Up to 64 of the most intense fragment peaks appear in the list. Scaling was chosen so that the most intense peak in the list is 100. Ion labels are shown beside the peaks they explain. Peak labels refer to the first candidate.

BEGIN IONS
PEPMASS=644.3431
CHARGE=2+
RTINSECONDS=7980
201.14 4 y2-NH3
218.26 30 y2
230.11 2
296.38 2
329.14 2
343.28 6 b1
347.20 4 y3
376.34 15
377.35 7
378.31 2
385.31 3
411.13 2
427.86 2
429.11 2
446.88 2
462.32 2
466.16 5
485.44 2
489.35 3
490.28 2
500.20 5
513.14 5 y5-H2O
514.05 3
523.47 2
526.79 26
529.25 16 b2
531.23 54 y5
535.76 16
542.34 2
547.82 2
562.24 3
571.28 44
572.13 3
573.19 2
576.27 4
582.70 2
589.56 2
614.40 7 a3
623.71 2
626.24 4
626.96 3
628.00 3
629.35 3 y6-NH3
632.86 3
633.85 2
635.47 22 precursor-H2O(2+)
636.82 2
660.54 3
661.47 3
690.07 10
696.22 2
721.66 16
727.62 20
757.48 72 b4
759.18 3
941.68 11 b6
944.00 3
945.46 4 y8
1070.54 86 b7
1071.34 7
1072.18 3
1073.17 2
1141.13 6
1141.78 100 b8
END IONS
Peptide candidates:
1. (tmt)-IWLDPSEAQ (99%)
PTMs: a TMT 6/10/11-plex tag on the N-terminus; Chemical formula: C56[13C]4H91N12[15N]O18; Theoretical neutral mass: 1286.6710 Da; Error: +0.5 ppm; Bond coverage: 6 of 8; Protein: Ribosomal protein L19 (PAPYR_10548, A0ABQ8U7J0); Position in protein: 2237-2245; Observed mass: 1286.672 Da; Order not shown by the fragments: L3-D4, P5-S6

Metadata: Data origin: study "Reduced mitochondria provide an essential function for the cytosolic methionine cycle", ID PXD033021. The sample under study is from Paratrimastix pyriformis. Experimental condition: material: cells; tmt channels: differential centrifugation subcellular fractions (LOPIT). The digest was prepared with trypsin. Spectra were acquired by CID fragmentation; the instrument was Orbitrap Fusion. Expect fragment mass errors of up to 0.5 m/z.